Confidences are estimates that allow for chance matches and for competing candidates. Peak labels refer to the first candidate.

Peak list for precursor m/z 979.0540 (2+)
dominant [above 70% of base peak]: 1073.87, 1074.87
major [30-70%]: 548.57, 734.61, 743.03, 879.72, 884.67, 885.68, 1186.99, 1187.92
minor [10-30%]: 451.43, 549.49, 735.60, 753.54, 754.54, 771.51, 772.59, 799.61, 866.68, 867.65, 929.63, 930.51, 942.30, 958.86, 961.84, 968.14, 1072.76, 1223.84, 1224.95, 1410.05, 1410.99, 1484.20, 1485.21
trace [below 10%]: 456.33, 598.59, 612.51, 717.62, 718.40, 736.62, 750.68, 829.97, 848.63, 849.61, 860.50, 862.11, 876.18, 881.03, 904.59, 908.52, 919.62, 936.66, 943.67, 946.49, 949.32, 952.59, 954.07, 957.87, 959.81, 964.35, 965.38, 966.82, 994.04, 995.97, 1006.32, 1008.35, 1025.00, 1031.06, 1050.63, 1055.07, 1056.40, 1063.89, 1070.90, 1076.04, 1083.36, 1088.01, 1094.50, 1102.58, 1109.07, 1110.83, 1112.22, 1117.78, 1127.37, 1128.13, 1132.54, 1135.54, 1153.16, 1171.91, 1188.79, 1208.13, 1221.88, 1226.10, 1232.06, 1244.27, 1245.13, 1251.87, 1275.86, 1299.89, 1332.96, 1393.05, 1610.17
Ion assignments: 451.43 is y1, 548.57 is y2, 734.61 is y3, 1073.87 is y6, 1186.99 is y7, 1299.89 is y8, 1484.20 is y10, 771.51 is b8, 884.67 is b9, 1110.83 is b11, 1223.84 is b12, 1410.05 is b13, 717.62 is y3-NH3, 958.86 is y5-H2O, 456.33 is b5-H2O, 753.54 is b8-H2O, 866.68 is b9-H2O, 549.49 is y2 13C, 735.60 is y3 13C, 867.65 is b9-H2O 13C
Ranked matches:
1) SGSELPSILPEIWPK(tmtpro) (prob. 99%)
Molecular formula: C85[13C]7H146N18[15N]2O26 | Precursor error: +2.1 ppm | Cleavages seen: 8 of 14 | Protein match: Sororin (CDCA5, Q96FF9) | Protein's organism: Homo sapiens | Observed mass: 1956.093 Da

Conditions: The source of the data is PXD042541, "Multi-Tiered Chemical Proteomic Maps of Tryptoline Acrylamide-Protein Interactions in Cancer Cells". The material is from Homo sapiens. Sample details: strain: Ramos; material: cells. The digesting enzyme was trypsin. Fragmentation used: CID. MS2 resolution: low (0.5 m/z tolerance).